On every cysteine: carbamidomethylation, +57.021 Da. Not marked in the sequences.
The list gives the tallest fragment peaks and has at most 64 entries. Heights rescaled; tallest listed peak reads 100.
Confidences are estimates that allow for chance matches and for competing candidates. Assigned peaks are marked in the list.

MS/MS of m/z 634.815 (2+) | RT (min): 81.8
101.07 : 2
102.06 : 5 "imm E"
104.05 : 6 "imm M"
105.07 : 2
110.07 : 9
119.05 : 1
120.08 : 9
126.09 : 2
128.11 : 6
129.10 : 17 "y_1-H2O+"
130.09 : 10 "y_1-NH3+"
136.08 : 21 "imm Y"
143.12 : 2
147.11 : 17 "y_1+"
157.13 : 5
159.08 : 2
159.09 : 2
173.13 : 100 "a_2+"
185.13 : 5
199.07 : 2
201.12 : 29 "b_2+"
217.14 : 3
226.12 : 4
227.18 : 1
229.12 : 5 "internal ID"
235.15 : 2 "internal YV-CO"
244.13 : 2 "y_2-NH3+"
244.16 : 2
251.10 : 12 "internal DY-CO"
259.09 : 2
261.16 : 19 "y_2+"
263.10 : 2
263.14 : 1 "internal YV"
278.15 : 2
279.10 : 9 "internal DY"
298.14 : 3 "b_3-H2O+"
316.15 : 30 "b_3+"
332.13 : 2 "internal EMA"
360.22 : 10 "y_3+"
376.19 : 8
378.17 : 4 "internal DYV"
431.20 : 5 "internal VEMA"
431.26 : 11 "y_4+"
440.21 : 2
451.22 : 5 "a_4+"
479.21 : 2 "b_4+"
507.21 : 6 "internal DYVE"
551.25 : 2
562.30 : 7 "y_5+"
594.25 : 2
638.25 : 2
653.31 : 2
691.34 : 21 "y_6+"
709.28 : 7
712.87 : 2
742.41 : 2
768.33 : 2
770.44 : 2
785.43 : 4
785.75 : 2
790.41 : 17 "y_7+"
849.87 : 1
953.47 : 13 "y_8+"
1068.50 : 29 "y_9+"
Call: SIDYVEMAVNK
Est. probability: 99%
Modified residues: none
Molecular formula: C55H89N13O19S
Bond coverage: 9 of 10
Protein match: Cytosolic 10-formyltetrahydrofolate dehydrogenase (ALDH1L1, O75891)
Residues: 405-415
Neutral mass: 1267.615 Da
Order taken from the database: S1-I2

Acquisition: The sample was obtained from Homo sapiens. The sample: method: Q Exactive, LC-MS/MS. The spectra were recorded with HCD fragmentation.